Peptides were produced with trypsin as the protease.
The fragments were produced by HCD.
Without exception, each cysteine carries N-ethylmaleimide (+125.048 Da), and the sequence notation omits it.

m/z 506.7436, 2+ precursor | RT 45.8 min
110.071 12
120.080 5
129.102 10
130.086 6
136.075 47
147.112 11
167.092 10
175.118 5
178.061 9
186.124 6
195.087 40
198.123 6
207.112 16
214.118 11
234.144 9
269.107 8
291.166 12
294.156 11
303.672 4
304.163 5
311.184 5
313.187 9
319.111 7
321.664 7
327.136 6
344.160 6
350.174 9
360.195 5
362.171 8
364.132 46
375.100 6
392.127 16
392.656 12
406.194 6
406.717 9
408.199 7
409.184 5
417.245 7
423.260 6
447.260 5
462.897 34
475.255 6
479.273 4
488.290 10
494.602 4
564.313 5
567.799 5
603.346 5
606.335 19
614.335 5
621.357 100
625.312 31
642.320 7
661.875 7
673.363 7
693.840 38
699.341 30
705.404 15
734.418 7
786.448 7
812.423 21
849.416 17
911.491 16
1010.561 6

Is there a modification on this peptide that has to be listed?
Modifications to report: none.

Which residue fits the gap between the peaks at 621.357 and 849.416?
The peaks are 228.059 apart, matching cysteine (C) with N-ethylmaleimide with residue mass 228.057.

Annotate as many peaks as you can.
y1 (147.112) | y3 (423.260) | y5 (621.357) | y5(2+) (311.184) | y6 (849.416) | b2 (392.127) | y1-H2O (129.102) | y1-NH3 (130.086) | y5-H2O (603.346) | a2 (364.132) | internal PTY-H2O (344.160) | internal PTY (362.171) | internal PTYL (475.255) | immonium Y (136.075)

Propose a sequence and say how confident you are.
YCPTYLK, 0.90